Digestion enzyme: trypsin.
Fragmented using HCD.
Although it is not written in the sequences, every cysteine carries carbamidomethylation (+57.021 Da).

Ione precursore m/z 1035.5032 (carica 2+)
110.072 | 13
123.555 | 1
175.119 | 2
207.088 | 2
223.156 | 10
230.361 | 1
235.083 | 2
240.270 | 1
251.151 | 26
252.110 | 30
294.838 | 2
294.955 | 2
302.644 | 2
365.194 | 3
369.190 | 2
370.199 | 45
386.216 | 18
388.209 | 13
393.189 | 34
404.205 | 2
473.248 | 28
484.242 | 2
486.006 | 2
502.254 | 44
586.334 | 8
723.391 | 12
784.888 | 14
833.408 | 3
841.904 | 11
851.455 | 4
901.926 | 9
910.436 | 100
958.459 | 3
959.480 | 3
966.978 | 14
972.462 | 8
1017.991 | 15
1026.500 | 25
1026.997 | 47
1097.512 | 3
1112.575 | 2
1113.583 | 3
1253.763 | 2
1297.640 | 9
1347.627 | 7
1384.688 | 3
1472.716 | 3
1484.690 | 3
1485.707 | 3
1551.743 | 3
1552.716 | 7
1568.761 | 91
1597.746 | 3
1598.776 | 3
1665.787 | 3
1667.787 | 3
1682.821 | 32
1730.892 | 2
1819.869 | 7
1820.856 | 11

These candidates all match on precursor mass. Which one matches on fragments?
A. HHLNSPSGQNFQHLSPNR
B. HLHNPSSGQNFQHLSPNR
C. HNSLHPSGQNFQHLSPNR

Candidate B, HLHNPSSGQNFQHLSPNR. Matches among the b and y ions: 20 for A, 22 for B and 15 for C.

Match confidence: 99%
Labelled peaks:
175.119 → y1
386.216 → y3
473.248 → y4
586.334 → y5
723.391 → y6
851.455 → y7
1112.575 → y9
1297.640 → y11
1384.688 → y12
1568.761 → y14
784.888 → y14^2
1682.821 → y15
841.904 → y15^2
1819.869 → y16
910.436 → y16^2
966.978 → y17^2
251.151 → b2
388.209 → b3
502.254 → b4
958.459 → b9
1347.627 → b12
1484.690 → b13
369.190 → y3-NH3
1551.743 → y14-NH3
1665.787 → y15-NH3
901.926 → y16-NH3^2
370.199 → b3-H2O
484.242 → b4-H2O
1667.787 → b15-NH3
223.156 → a2
1026.500 → p-H2O^2
1026.997 → p-NH3^2
252.110 → HN internal
365.194 → LHN internal
110.072 → H immonium
1113.583 → y9 13C